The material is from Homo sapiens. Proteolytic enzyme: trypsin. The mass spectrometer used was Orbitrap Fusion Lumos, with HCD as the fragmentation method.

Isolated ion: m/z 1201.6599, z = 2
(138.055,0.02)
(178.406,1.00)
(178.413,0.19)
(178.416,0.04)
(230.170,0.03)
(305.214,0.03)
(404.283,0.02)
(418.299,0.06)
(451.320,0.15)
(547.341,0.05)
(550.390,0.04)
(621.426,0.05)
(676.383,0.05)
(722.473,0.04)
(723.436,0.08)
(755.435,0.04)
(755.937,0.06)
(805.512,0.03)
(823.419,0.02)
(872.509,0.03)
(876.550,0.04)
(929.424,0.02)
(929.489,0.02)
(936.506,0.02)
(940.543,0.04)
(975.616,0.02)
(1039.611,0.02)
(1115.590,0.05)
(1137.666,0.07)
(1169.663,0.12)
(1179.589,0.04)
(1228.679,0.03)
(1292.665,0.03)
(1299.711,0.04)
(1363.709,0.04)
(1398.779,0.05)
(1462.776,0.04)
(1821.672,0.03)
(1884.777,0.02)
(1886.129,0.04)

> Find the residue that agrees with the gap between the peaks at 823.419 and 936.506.
With a residue mass of 113.084, leucine or isoleucine (L/I) matches the gap of 113.087.

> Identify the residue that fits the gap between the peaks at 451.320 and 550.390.
The interval measures 99.070 and matches valine (V), residue mass 99.068.

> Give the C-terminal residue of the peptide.
K, lysine.

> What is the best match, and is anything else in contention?
[+304.2071]-LEEM[+15.9949]INELAVAM[+15.9949]TAVK[+304.2071] (confidence 0.99)

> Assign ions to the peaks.
305.214: whole tag, 418.299: b1, 451.320: y1, 547.341: b2, 550.390: y2, 621.426: y3, 676.383: b3, 722.473: y4, 805.512: y5-CH4SO, 823.419: b4, 872.509: b5-CH4SO, 876.550: y6-CH4SO, 936.506: b5, 940.543: y6, 975.616: y7-CH4SO, 1039.611: y7, 1115.590: b7-CH4SO, 1169.663: parent-CH4SO++, 1179.589: b7, 1228.679: b8-CH4SO, 1292.665: b8, 1299.711: b9-CH4SO, 1363.709: b9, 1398.779: b10-CH4SO, 1462.776: b10

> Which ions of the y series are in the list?
y1, y2, y3, y4, y6 and y7.

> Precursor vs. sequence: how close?
The calculated m/z is 1201.6620, so the error is -1.7 ppm.

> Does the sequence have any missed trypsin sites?
No.

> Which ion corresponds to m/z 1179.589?
m/z 1179.589 is b7: the first 7 residues (LEEMINE), charge 1+.